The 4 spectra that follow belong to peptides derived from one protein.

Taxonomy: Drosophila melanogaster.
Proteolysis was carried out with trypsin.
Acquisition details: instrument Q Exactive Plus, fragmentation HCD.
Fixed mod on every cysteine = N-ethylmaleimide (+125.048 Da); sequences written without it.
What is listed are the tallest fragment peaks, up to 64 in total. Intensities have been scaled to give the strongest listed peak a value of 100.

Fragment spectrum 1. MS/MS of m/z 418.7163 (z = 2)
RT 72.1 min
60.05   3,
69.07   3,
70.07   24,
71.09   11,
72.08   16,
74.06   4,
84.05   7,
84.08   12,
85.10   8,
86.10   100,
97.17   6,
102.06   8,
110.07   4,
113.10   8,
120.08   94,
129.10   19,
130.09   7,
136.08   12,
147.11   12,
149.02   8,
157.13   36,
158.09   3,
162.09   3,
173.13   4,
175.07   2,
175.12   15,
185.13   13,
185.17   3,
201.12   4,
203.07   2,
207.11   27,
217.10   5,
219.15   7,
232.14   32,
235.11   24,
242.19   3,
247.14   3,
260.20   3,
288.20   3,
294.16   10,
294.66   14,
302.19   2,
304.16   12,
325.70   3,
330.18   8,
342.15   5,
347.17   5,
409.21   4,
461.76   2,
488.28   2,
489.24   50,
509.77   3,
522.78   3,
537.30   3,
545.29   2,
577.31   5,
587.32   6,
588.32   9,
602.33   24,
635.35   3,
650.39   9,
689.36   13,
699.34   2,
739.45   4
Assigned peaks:
S immonium: 60.05
L/I immonium: 86.10
F immonium: 120.08
int. IA-CO: 157.13
y1-NH3: 158.09
int. SI-CO: 173.13
y1: 175.12
int. IA: 185.13
int. SI: 201.12
a2: 207.11
b2-H2O: 217.10
y2: 232.14
b2: 235.11
b3-H2O: 330.18
y3: 347.17
y5: 489.24
y6: 602.33
y7: 689.36
Peptide: FSIAADGR (almost certain)

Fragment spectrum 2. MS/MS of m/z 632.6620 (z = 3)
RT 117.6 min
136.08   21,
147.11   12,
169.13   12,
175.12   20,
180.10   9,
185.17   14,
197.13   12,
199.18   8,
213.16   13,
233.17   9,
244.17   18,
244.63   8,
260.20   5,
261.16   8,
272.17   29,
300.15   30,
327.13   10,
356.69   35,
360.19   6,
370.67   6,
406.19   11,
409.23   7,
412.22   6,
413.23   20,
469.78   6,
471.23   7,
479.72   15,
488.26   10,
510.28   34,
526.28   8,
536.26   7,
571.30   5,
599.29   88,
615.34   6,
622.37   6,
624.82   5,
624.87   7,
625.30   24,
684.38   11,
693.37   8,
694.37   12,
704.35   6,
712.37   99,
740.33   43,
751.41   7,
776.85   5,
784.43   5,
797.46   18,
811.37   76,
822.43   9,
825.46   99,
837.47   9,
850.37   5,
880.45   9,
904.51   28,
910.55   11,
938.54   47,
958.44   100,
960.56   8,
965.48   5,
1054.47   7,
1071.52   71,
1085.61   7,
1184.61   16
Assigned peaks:
y1: 175.12
int. IF-CO: 233.17
int. IF: 261.16
y2: 272.17
b5(2+): 300.15
b6(2+): 356.69
y6(2+): 370.67
y7(2+): 406.19
y3: 409.23
b7(2+): 413.23
b8(2+): 469.78
b4: 471.23
y8(2+): 479.72
y4: 510.28
y9(2+): 536.26
a5: 571.30
b5: 599.29
y5: 625.30
a6: 684.38
b6-H2O: 694.37
b6: 712.37
y6: 740.33
a7: 797.46
y7: 811.37
b7: 825.46
a8: 910.55
b8: 938.54
y8: 958.44
y9: 1071.52
b9: 1085.61
y10: 1184.61
Peptide: RAENQLIIFADDTHPR (almost certain)

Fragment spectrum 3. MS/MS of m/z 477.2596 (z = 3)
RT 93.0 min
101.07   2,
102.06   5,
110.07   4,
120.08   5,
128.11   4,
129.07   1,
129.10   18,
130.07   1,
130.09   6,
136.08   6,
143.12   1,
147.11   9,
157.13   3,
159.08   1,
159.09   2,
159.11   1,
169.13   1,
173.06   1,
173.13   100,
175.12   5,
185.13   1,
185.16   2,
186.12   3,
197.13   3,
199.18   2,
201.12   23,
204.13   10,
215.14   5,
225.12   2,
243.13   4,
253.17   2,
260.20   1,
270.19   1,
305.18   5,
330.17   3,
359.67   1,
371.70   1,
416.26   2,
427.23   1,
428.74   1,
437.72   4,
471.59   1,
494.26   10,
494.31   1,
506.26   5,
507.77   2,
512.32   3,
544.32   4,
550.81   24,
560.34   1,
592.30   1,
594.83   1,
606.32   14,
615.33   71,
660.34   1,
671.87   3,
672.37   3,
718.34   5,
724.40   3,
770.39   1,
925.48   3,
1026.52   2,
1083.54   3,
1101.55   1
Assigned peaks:
E immonium: 102.06
y1-H2O: 129.10
y1-NH3: 130.09
y1: 147.11
int. TG: 159.08
a2: 173.13
y2-H2O: 186.12
b2: 201.12
y2: 204.13
int. LE-CO: 215.14
int. LE-H2O: 225.12
int. LE: 243.13
int. LR: 270.19
y3: 305.18
b3: 330.17
y7(2+): 359.67
y8(2+): 437.72
precursor-NH3(3+): 471.59
y9(2+): 494.26
y5: 506.26
int. ELLR: 512.32
y10(2+): 550.81
y11-H2O(2+): 606.32
y11(2+): 615.33
y12(2+): 671.87
y12(2+)+i: 672.37
y7: 718.34
Peptide: SLELLRPDSNTGK (almost certain)

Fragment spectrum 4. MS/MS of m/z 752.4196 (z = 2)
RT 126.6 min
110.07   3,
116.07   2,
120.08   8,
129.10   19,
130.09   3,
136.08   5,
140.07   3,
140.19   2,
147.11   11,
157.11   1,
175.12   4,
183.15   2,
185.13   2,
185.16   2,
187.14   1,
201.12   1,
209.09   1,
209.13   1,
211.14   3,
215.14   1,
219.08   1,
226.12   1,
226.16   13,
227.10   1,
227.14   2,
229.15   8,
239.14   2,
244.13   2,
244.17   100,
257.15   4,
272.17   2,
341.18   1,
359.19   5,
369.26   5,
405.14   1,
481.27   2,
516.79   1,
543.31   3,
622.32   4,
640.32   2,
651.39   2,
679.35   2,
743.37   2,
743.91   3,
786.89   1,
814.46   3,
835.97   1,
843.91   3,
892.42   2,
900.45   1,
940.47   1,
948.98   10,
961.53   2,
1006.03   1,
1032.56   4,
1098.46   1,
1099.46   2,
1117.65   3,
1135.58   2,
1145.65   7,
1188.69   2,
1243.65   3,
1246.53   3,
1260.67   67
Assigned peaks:
F immonium: 120.08
y1-H2O: 129.10
y1-NH3: 130.09
Y immonium: 136.08
y1: 147.11
int. AI: 185.13
y2-H2O: 226.16
y2-NH3: 227.14
y2: 244.17
y3-H2O: 341.18
y3: 359.19
b3: 369.26
b8(2+): 481.27
b9(2+): 516.79
y5: 543.31
b11-NH3(2+): 622.32
b6: 651.39
precursor-NH3(2+): 743.91
b7: 814.46
b8: 961.53
b9: 1032.56
a10: 1117.65
y10: 1135.58
b10: 1145.65
b11-NH3: 1243.65
b11: 1260.67
Peptide: RIVPGQYFAIDPK (almost certain)

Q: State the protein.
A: Splicing factor 3B subunit 3 (Sf3b3, Q9W0M7).

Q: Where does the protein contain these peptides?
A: SLELLRPDSNTGK (37-49), RIVPGQYFAIDPK (114-126), FSIAADGR (905-912), RAENQLIIFADDTHPR (1026-1041).

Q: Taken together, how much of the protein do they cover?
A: They cover 50 of 1227 residues (4%).